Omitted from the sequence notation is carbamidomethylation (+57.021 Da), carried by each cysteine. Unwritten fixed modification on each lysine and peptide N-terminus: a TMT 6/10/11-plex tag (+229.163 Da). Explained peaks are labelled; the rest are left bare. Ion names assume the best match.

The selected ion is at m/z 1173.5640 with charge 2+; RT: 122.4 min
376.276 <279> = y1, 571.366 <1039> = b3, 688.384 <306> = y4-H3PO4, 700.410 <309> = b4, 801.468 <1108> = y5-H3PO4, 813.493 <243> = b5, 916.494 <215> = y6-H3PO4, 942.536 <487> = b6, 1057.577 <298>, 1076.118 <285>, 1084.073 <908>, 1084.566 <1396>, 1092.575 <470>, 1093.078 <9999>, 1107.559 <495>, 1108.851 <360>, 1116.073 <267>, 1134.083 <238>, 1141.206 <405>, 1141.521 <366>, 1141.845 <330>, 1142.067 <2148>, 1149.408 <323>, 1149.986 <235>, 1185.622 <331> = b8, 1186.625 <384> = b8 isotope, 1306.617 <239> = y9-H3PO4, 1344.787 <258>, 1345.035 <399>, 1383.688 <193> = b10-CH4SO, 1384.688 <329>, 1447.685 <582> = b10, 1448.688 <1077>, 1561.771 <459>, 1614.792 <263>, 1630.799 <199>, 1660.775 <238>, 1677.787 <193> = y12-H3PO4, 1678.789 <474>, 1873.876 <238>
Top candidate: LLDELENEM[Oxidation]DIS[Phospho]NEK (prob. 99%)
Mods: oxidation on M9 and phosphorylation on S12
Formula: C90[13C]8H163N20[15N]2O39PS
Monoisotopic mass: 2345.1115 Da
Precursor error: +0.8 ppm
Backbone bonds with an ion: 7 of 14
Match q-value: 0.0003
Precursor neutral mass: 2345.113 Da
Residues whose order the peaks leave open: L1-D3, N7-E8, M9-D10, I11-E14

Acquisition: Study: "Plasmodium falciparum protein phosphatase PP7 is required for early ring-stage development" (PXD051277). In terms of species, the sample is from Plasmodium falciparum 3D7. Sample details: strain: 3D7 DiCre PP7-HA:loxP; material: schizonts (saponin-lysed parasite pellet); medium: RPMI 1640 with Albumax II in human erythrocytes; extract: SMOAC phosphopeptide enrichment, basic reversed-phase fractionation; tmt channels: vehicle (DMSO) vs rapamycin-induced PP7 disruption, 5 each; fraction: fraction 4. Peptides were generated by digestion with trypsin. Instrument: Orbitrap Eclipse; fragmentation: CID.